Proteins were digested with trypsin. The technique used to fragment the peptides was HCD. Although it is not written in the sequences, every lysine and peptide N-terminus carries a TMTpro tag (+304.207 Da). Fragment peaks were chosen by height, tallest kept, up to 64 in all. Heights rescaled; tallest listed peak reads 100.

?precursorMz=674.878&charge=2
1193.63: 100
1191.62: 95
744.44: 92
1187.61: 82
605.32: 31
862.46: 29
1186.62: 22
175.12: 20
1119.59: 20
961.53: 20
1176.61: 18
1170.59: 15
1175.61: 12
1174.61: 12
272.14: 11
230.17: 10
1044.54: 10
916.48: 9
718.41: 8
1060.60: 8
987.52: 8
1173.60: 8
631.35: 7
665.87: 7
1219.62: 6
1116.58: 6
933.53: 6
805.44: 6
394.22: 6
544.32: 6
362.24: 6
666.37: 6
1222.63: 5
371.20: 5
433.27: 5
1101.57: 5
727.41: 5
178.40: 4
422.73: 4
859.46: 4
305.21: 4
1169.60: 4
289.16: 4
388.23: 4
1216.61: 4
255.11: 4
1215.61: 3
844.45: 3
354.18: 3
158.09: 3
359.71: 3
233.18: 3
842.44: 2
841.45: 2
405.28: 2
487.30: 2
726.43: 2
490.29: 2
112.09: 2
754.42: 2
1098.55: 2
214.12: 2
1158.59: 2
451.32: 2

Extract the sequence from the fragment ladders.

The 2+ precursor ion, m/z 674.878, has neutral mass 1347.741 Da.

y fragments, read from the C-terminus, starting with one water and one proton (19.018):
y1 175.12: +156.10 = R
y2 289.16: +114.04 = N
y3 388.23: +99.07 = V
y4 487.30: +99.07 = V
y5 544.32: +57.02 = G
y6 631.35: +87.03 = S
y7 744.44: +113.09 = L/I
y8 859.46: +115.02 = D
y9 916.48: +57.02 = G
y10 987.52: +71.04 = A
From the end of the y ladder to the whole peptide (MH+): 361.23 = G with the terminal +304.21

b ions, from the N-terminus, starting at a proton (1.007):
b1 362.24: +361.23 = G with the terminal +304.21
b2 433.27: +71.03 = A
b3 490.29: +57.02 = G
b4 605.32: +115.03 = D
b5 718.41: +113.09 = L/I
b6 805.44: +87.03 = S
b7 862.46: +57.02 = G
b8 961.53: +99.07 = V
b9 1060.60: +99.07 = V
Going from the last b ion to the whole peptide (MH+ minus water): 270.14 = a gap, perhaps N + R

GAGDLSGVVNR, calculated mass 1347.743 Da, is the peptide that was matched. The masses do not tell L from I, so that choice is not read from the ladders.

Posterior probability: 99%
Fragment assignments: 112.09 [immonium R-NH3]; 158.09 [y1-NH3+]; 175.12 [y1+]; 272.14 [y2-NH3+]; 289.16 [y2+]; 305.21 [tag ion]; 362.24 [b1+]; 371.20 [y3-NH3+]; 388.23 [y3+]; 405.28 [a2+]; 433.27 [b2+]; 487.30 [y4+]; 490.29 [b3+]; 544.32 [y5+]; 605.32 [b4+]; 631.35 [y6+]; 665.87 [precursor-H2O++]; 666.37 [precursor-NH3++]; 718.41 [b5+]; 726.43 [y7-H2O+]; 727.41 [y7-NH3+]; 744.44 [y7+]; 805.44 [b6+]; 841.45 [y8-H2O+]; 842.44 [y8-NH3+]; 844.45 [b7-H2O+]; 859.46 [y8+]; 862.46 [b7+]; 916.48 [y9+]; 933.53 [a8+]; 961.53 [b8+]; 987.52 [y10+]; 1060.60 [b9+]